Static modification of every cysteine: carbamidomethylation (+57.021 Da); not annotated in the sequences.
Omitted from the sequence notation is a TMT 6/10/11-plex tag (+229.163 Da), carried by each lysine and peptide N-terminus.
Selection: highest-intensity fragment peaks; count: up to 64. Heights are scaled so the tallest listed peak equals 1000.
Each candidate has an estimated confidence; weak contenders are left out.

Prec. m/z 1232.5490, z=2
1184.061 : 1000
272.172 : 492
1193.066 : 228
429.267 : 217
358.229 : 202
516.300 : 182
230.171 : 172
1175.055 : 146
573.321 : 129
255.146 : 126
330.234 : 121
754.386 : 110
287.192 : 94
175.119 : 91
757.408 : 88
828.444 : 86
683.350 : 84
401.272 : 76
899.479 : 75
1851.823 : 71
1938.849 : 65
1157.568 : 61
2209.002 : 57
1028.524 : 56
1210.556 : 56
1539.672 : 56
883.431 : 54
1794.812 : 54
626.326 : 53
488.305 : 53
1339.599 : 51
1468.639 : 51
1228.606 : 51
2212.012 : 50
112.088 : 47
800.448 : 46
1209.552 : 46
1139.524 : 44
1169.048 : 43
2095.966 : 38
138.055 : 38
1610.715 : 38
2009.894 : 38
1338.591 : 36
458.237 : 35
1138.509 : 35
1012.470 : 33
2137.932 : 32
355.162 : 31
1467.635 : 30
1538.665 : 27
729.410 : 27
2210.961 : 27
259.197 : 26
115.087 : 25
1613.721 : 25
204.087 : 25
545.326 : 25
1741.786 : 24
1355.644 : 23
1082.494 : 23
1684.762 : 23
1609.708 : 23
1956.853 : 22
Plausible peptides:
  GAASGPSAAEEAGS[Phospho]EEAGPAGEPR: 99%
Monoisotopic mass: 2463.0754 Da
Mass error: +3.3 ppm
Bond coverage: 19 of 23
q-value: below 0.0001
Protein: Potassium/sodium hyperpolarization-activated cyclic nucleotide-gated channel 2 (Hcn2, O88703)
Identified fragments: {"imm R-NH3": 112.088, "y_1": 175.119, "intact tag": 230.171, "y_2-NH3": 255.146, "a_1": 259.197, "y_2": 272.172, "b_1": 287.192, "a_2": 330.234, "int EAGP": 355.162, "b_2": 358.229, "a_3": 401.272, "b_3": 429.267, "y_4": 458.237, "a_4": 488.305, "b_4": 516.300, "a_5": 545.326, "b_5": 573.321, "y_6": 626.326, "y_7": 683.350, "a_7": 729.410, "y_8": 754.386, "b_7": 757.408, "a_8": 800.448, "b_8": 828.444, "y_9": 883.431, "b_9": 899.479, "y_10": 1012.470, "b_10": 1028.524, "y_12-H3PO4": 1138.509, "b_11": 1157.568, "y_13-H3PO4": 1209.552, "y_13-H3PO4 iso1": 1210.556, "b_12": 1228.606, "y_14-H3PO4": 1338.591, "y_14-H3PO4 iso1": 1339.599, "y_15-H3PO4": 1467.635, "y_15-H3PO4 iso1": 1468.639, "y_16-H3PO4": 1538.665, "y_17-H3PO4": 1609.708, "y_17-H3PO4 iso1": 1610.715}

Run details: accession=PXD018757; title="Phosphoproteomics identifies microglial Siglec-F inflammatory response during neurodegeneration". The material is from Mus musculus. Protein cleavage by trypsin. Fragmentation technique: HCD.